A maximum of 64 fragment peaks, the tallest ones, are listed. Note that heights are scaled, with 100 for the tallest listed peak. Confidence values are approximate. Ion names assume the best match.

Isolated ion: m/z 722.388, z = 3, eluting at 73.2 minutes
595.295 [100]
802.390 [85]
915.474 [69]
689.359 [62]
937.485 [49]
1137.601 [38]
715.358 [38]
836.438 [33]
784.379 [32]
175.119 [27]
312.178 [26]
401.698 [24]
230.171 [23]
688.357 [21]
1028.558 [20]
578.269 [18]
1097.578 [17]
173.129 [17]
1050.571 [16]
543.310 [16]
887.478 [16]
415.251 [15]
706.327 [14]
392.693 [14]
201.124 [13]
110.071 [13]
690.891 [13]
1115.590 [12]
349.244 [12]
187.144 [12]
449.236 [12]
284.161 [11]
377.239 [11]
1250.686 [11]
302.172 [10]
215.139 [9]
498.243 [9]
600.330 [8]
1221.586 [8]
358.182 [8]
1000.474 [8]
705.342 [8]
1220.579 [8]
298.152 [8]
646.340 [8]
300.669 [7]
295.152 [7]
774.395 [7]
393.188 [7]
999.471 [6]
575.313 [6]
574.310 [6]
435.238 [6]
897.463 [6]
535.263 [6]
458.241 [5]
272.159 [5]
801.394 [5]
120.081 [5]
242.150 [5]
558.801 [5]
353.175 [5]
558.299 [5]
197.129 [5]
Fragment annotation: 175.119 = y1 | 312.178 = y2 | 498.243 = y4 | 595.295 = y5 | 298.152 = y5²⁺ | 836.438 = y7 | 937.485 = y8 | 1050.571 = y9 | 1137.601 = y10 | 1250.686 = y11 | 415.251 = b2 | 543.310 = b3 | 600.330 = b4 | 715.358 = b5 | 802.390 = b6 | 915.474 = b7 | 1028.558 = b8 | 1115.590 = b9 | 295.152 = y2-NH3 | 578.269 = y5-NH3 | 705.342 = y6-H2O | 706.327 = y6-NH3 | 353.175 = y6-H2O²⁺ | 784.379 = b6-H2O | 897.463 = b7-H2O | 1097.578 = b9-H2O | 774.395 = a6 | 887.478 = a7 | 173.129 = SL-CO internal | 187.144 = LT-CO internal | 197.129 = LT-H2O internal | 201.124 = SL internal | 215.139 = LT internal | 242.150 = LQ internal | 284.161 = SLT-H2O internal | 302.172 = SLT internal | 110.071 = imm(H) | 230.171 = intact tag
Possible identities:
- [+229.1629]-GQQGDSLLSLTLQPGEHR (0.99)
PTMs: a TMT 6/10/11-plex tag on the N-terminus | Elemental formula: C89[13C]4H154N27[15N]O31 | Calculated mass: 2164.1439 Da | Matched intensity: 75% | Bonds covered: 14 of 17

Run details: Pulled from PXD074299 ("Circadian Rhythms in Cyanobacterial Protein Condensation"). The specimen is from Synechococcus elongatus PCC 7942 = FACHB-805. Sample conditions: strain: PCC 7942; time: dawn; extract: soluble supernatant fraction. The peptides result from digestion with trypsin. Instrument: Orbitrap Fusion Lumos, HCD.